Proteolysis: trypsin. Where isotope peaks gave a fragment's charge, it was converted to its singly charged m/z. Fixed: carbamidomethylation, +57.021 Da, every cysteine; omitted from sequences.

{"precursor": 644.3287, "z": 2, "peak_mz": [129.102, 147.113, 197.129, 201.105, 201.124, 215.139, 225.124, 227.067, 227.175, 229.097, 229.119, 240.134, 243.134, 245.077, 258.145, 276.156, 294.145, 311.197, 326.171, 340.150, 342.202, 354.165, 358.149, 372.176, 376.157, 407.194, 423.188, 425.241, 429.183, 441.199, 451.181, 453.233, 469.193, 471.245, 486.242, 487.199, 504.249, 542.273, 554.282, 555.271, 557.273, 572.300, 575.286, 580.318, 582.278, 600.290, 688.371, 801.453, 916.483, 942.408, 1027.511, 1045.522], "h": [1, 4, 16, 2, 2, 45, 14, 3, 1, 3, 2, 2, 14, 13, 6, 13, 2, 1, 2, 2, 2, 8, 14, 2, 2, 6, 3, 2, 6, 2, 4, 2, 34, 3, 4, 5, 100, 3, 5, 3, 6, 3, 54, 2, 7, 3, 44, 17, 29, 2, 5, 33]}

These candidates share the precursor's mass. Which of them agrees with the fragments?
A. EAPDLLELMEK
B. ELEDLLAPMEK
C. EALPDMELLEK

(B)
b and y ions matched in the spectrum: 3 for A, 13 for B and 2 for C.

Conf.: 99%
What each peak is: y4 = 504.249, y5 = 575.286, a2 = 215.139, y6 = 688.371, b4-H2O = 469.193, y9 = 1045.522, y8 = 916.483, y7 = 801.453, b2 = 243.134, b2-H2O = 225.124, internal ED = 245.077, y2 = 276.156, b3-H2O = 354.165, b5-H2O = 582.278, y3 = 407.194, y2-H2O = 258.145, internal APME = 429.183, y5-H2O = 557.273, y9-H2O = 1027.511, b4 = 487.199, y1 = 147.113, y4-H2O = 486.242, internal ED-H2O = 227.067, internal LEDL = 471.245, b5 = 600.290, internal DL = 229.119, internal DL-CO = 201.124, b3 = 372.176, internal DLL = 342.202, y1-H2O = 129.102, internal LL = 227.175